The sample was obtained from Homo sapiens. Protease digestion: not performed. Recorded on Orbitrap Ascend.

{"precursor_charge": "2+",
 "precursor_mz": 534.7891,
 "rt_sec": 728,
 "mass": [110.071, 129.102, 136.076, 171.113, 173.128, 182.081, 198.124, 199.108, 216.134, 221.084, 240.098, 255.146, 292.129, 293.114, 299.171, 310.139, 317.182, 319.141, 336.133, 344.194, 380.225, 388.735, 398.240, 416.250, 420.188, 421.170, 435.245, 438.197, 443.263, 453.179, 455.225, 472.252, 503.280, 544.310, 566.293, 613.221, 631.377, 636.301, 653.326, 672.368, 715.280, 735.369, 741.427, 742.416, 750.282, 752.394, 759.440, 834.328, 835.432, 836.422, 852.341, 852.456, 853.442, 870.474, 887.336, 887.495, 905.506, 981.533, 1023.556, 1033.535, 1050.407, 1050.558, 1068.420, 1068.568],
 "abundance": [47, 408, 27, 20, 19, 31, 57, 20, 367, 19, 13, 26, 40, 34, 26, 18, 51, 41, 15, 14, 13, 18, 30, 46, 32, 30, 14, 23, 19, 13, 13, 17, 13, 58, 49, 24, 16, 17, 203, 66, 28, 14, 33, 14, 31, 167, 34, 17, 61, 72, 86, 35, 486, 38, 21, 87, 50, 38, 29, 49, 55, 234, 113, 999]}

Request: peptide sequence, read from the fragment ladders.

The precursor, m/z 534.7891 with charge state 2+, has neutral mass 1067.564 Da.

Here is the y series, read from the C-terminus and starting from water plus a proton (19.018):
y1 182.081: +163.063 = Y
y2 310.139: +128.058 = Q
y3 438.197: +128.058 = Q
y4 566.293: +128.096 = K
y5 653.326: +87.033 = S
y6 752.394: +99.068 = V
y7 853.442: +101.048 = T
y8 981.533: +128.091 = K
Remainder from the last y ion to MH+: 87.04 = S

b ladder (N-terminus first), start = proton (1.007):
b2 216.134: +215.127 = a gap (could be K + S, in either order)
b3 317.182: +101.048 = T
b4 416.250: +99.068 = V
b5 503.280: +87.030 = S
b6 631.377: +128.097 = K
b7 759.440: +128.063 = Q
b8 887.495: +128.055 = Q
The whole peptide (MH+ - H2O) lies 163.07 above the last b ion, matching Y

The match is the peptide SKTVSKQQY. Its calculated mass is 1067.561 Da.

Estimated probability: 99%
Peak labels: 1068.57 p, 853.44 y7, 216.13 b2, 653.33 y5, 752.39 y6, 887.50 b8, 836.42 y7-NH3, 835.43 y7-H2O, 198.12 b2-H2O, 317.18 b3, 566.29 y4, 416.25 b4, 292.13 y2-H2O, 870.47 b8-NH3, 981.53 y8, 293.11 y2-NH3, 759.44 b7, 741.43 b7-H2O, 420.19 y3-H2O, 182.08 y1, 421.17 y3-NH3, 398.24 b4-H2O, 136.08 immonium Y, 299.17 b3-H2O, 438.20 y3, 199.11 b2-NH3, 443.26 internal VSKQ, 310.14 y2, 636.30 y5-NH3, 472.25 internal SKQQ, 631.38 b6, 735.37 y6-NH3, 435.25 b8-H2O^2, 742.42 b7-NH3, 344.19 internal SKQ, 380.23 b7^2, 503.28 b5
Probable co-eluting peptide: TDHGSDHHY, charge 2, m/z 534.71; its peaks: 319.14 y2, 613.22 b6, 715.28 y6, 750.28 b7, 852.34 y7, 887.34 b8